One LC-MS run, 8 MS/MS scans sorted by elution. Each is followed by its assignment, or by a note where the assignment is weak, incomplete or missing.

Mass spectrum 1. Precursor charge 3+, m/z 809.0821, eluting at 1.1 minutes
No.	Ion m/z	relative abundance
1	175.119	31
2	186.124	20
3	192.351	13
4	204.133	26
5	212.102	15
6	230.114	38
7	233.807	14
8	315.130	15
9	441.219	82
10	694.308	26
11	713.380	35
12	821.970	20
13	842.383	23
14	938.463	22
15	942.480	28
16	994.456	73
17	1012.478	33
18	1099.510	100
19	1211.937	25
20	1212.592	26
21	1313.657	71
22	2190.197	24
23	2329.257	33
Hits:
* VGGKEEITQVATISANSDH(+57.02)NIGK, very low, 30%
* VGGKEEITQVATISANSD(+57.02)HNIGK, very low, 10%
Marked peaks, assuming the first: 186.124 a3; 204.133 y2; 212.102 internal TQ-H2O; 230.114 internal TQ; 713.380 b7; 942.480 b9; 1012.478 y9; 1099.510 y10; 1212.592 y11

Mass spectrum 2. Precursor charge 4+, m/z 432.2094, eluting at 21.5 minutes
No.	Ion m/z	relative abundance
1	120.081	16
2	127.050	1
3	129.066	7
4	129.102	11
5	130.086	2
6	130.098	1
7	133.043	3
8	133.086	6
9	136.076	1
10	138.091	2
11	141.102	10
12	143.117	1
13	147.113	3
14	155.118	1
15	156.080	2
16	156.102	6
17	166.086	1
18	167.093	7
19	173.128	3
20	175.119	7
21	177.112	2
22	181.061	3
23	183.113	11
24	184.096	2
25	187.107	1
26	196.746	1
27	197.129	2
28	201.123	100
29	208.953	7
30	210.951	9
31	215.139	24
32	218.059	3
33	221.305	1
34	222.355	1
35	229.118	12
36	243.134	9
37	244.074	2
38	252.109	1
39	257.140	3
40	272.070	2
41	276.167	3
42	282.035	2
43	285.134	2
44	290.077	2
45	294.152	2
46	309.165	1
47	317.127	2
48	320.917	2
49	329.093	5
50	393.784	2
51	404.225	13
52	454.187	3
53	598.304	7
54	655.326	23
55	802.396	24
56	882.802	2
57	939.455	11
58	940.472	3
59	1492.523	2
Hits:
* DLLEC(+57.02)GVHFGH(+57.02)QTR, high, 90%
Molecular formula: C73H112N24O23S
Calculated mass: 1724.8053 Da
Bonds covered: 8 of 13
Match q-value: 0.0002
Stretches of unproven order: D1-L2, L3-V7
Marked peaks: 120.081 imm F; 133.043 imm C(cam); 175.119 y1; 201.123 a2; 215.139 internal LE-CO; 218.059 internal C(+57.02)G; 229.118 b2; 243.134 internal LE; 252.109 internal GH(+57.02); 257.140 internal HF-CO; 276.167 y2; 285.134 internal HF; 317.127 internal C(+57.02)GV; 404.225 y3; 454.187 internal C(+57.02)GVH; 598.304 y4; 655.326 y5; 802.396 y6; 939.455 y7

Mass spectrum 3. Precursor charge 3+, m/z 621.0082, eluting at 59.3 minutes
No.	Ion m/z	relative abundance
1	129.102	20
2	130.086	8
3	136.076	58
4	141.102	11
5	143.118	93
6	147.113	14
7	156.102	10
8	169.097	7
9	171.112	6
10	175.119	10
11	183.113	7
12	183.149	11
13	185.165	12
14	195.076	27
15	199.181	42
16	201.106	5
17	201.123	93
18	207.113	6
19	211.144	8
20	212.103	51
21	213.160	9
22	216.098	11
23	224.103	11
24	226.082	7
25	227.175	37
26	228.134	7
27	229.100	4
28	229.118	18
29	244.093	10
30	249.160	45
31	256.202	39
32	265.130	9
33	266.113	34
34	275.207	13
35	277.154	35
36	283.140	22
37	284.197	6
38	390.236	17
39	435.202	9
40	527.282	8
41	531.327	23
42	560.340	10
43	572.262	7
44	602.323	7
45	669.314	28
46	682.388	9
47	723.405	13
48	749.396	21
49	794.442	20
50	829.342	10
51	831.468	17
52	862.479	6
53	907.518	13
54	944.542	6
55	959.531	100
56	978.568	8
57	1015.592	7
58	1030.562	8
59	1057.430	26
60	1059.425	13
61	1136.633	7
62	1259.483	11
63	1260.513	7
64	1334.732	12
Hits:
* (+57.02)-IINEPTSAALAYGLDKK, moderate, 80%
* IINE(+57.02)PTSAALAYGLDKK, very low, 5%
Marked peaks, assuming the first: 129.102 y1-H2O; 130.086 y1-NH3; 136.076 imm Y; 143.118 a1; 147.113 y1; 171.112 b1; 256.202 a2; 275.207 y2; 284.197 b2; 390.236 y3; 527.282 b4; 560.340 y5; 723.405 y6; 794.442 y7; 907.518 y8; 978.568 y9; 1136.633 y11; 1334.732 y13

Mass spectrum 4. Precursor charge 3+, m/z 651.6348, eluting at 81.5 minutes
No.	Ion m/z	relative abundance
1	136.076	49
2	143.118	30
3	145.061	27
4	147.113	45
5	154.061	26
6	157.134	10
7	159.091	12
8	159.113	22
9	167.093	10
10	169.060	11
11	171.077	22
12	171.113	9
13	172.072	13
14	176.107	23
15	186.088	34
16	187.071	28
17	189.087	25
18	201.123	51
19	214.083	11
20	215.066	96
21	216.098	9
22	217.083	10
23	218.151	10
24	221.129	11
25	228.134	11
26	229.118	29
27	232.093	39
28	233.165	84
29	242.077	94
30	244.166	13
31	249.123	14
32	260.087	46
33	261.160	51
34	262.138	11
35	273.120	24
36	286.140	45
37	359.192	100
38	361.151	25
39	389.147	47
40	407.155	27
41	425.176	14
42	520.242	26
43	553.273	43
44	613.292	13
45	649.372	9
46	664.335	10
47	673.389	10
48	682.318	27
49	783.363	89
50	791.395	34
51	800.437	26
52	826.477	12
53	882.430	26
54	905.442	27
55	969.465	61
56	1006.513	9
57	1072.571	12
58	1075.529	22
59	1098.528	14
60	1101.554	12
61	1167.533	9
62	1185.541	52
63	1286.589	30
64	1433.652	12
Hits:
* (+57.02)-DSFLFTSESVTEGHPDK, moderate, 65%
* D(+57.02)SFLFTSESVTEGHPDK, very low, 10%
Marked peaks, assuming the first: 145.061 a1; 147.113 y1; 169.060 internal EG-H2O; 171.077 internal TS-H2O; 187.071 internal EG; 189.087 internal TS; 201.123 internal VT; 217.083 internal SE; 221.129 internal FT-CO; 232.093 a2; 233.165 internal FL-CO; 242.077 b2-H2O; 249.123 internal FT; 260.087 b2; 261.160 internal FL; 262.138 y2; 359.192 y3; 389.147 b3-H2O; 407.155 b3; 425.176 internal TEGH; 520.242 b4; 553.273 y5; 682.318 y6; 783.363 y7; 882.430 y8; 969.465 y9; 1167.533 y11-H2O; 1185.541 y11; 1286.589 y12; 1433.652 y13

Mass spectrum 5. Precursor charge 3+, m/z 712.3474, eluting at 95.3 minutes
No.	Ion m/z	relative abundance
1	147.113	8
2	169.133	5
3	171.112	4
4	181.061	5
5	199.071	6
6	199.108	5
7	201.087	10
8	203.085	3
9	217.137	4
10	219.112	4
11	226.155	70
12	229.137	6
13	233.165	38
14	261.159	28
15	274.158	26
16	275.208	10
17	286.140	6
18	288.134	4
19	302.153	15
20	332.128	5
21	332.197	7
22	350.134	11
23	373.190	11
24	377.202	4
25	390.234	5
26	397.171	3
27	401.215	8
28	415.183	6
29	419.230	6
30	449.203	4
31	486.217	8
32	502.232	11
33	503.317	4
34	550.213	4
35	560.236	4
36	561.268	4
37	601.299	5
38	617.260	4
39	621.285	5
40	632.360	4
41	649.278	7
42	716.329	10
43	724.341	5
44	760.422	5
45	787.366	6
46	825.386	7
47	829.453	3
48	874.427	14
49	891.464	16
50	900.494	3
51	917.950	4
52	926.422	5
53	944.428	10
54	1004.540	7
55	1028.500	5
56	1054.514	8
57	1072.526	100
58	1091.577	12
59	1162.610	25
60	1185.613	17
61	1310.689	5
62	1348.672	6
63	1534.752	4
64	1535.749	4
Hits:
* (+57.02)-LMAEVDAYIPTPERDTEK, high, 90%
Molecular formula: C92H147N23O33S
Calculated mass: 2134.0252 Da
Bonds covered: 12 of 17
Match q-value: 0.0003
Stretches of unproven order: P10-T11, P12-D15, T16-E17
Marked peaks: 147.113 y1; 171.112 b1; 274.158 a2; 286.140 internal VDA; 302.153 b2; 332.128 internal MAE; 350.134 internal DAY; 373.190 b3; 377.202 y3; 415.183 internal AEVD; 449.203 internal VDAY; 502.232 b4; 601.299 b5; 716.329 b6; 787.366 b7; 874.427 y7; 1054.514 y9-H2O; 1072.526 y9; 1185.613 y10; 1348.672 y11

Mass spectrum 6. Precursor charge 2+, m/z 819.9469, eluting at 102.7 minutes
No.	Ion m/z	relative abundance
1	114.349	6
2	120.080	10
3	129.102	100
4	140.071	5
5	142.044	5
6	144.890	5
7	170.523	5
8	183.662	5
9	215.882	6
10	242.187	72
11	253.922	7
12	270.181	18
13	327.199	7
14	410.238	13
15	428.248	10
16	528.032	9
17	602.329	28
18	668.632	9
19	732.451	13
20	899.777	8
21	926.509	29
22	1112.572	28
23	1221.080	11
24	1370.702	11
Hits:
* (+57.02)-VLGTVGEPINPTAWK, low, 40%
Marked peaks: 129.102 a1; 242.187 a2; 270.181 b2; 327.199 b3; 410.238 b4-H2O; 428.248 b4; 602.329 y5; 926.509 y8; 1112.572 y10

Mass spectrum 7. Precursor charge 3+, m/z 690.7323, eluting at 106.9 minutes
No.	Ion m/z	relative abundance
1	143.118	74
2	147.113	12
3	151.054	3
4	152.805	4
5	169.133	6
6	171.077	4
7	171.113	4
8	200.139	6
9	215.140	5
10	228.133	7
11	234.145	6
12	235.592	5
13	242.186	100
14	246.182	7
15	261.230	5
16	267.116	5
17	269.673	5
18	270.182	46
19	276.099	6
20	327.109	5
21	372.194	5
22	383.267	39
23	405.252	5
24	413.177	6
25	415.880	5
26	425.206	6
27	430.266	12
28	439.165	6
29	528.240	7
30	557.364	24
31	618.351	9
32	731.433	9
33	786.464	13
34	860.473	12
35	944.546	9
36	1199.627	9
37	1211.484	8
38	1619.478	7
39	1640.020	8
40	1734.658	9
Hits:
* (+57.02)-LVIISTGLGGGTGTGATPTIVK, low, 40%
Marked peaks: 143.118 a1; 147.113 y1; 171.113 b1; 215.140 internal TI; 228.133 internal GLG; 242.186 a2; 246.182 y2; 270.182 b2; 383.267 b3; 557.364 y5; 786.464 y8; 944.546 y10; 1199.627 y14-NH3

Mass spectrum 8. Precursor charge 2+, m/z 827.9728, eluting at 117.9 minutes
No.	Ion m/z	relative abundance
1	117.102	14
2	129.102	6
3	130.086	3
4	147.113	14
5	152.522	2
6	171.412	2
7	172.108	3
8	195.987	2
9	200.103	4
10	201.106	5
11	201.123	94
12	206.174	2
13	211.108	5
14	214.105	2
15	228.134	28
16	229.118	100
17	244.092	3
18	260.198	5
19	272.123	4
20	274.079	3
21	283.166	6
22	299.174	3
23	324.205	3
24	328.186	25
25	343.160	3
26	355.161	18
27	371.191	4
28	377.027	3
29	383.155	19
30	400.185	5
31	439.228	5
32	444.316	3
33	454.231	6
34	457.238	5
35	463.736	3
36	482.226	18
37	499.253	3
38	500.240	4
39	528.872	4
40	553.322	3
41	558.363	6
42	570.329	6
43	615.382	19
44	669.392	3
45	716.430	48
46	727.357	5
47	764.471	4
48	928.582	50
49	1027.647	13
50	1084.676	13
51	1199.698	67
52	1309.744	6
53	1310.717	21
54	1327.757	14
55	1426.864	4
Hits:
* DIVQN(+0.98)GVVLTGGGALIK, very high, 99%
Molecular formula: C73H127N19O24
Calculated mass: 1653.9301 Da
Bonds covered: 12 of 16
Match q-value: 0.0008
Stretches of unproven order: D1-I2, V8-L9, A14-L15
Marked peaks: 129.102 y1-H2O; 130.086 y1-NH3; 147.113 y1; 201.123 a2; 211.108 b2-H2O; 228.134 internal VQ; 229.118 b2; 244.092 internal QN(+0.98); 260.198 y2; 272.123 internal N(+0.98)GV; 299.174 internal GGAL; 328.186 b3; 343.160 internal VQN(+0.98); 371.191 internal N(+0.98)GVV; 400.185 internal VQN(+0.98)G; 444.316 y4; 558.363 y6; 615.382 y7; 716.430 y8; 727.357 b7; 928.582 y10; 1027.647 y11; 1084.676 y12; 1199.698 y13; 1309.744 y14-H2O; 1327.757 y14

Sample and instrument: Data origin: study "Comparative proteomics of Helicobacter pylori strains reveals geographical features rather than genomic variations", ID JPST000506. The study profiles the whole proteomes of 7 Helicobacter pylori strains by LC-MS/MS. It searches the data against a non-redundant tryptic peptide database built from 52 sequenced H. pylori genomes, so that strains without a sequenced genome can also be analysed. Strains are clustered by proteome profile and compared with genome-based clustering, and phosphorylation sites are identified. Recorded for this sample: organism: Helicobacter pylori. Proteolysis was carried out with trypsin.